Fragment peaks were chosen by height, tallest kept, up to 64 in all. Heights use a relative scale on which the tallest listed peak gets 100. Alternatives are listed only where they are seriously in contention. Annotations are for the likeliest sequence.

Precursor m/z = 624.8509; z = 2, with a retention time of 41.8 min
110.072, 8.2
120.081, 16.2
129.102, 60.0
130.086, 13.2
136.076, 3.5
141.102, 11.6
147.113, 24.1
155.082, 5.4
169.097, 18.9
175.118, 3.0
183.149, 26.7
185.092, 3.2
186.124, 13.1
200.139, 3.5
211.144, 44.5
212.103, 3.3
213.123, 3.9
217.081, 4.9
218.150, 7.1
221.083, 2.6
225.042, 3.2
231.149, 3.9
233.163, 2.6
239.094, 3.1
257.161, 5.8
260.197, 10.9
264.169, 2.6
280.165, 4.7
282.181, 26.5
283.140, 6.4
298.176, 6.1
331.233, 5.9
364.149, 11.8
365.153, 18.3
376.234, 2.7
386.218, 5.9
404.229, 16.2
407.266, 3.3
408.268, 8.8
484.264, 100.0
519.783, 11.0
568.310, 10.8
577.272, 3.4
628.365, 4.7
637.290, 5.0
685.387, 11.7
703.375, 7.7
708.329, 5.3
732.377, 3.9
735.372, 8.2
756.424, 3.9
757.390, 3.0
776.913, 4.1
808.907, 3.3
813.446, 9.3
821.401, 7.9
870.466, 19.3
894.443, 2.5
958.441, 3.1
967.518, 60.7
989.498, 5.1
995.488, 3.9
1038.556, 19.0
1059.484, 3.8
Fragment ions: y1-H2O (129.10), y1-NH3 (130.09), internal PA-CO (141.10), y1 (147.11), internal PG (155.08), internal PA (169.10), a2 (183.15), b2 (211.14), internal PGG (212.10), y2 (260.20), b3-H2O (264.17), b3 (282.18), internal APGG (283.14), y3 (331.23), y11++ (484.26), y12++ (519.78), y13++ (568.31), y6 (628.37), y7 (685.39), y8 (756.42), y9 (813.45), y10 (870.47), y11 (967.52), b12 (989.50), y12 (1038.56)
Ranked matches:
* LPAPGGAGPAEALK | near certain, 99%
Elemental formula: C56H93N15O17
Calculated mass: 1247.6874 Da
Error: -0.1 ppm
Bonds covered: 11 of 13
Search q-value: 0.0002
From protein: E3 ubiquitin-protein ligase TRIM71 (Trim71, Q1PSW8)
Protein positions: 74-87
Neutral mass: 1247.687 Da
Residues whose order the peaks leave open: P9-E11

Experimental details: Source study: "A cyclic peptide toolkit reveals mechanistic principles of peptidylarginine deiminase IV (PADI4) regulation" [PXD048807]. The sample was obtained from Mus musculus. Sample conditions: strain: E14 mouse embryonic stem cells; material: cell lysate; genotype: stable expression of human PADI4; extract: cyclic peptide pull-down. The protease here was trypsin. Measured on Q Exactive (HCD).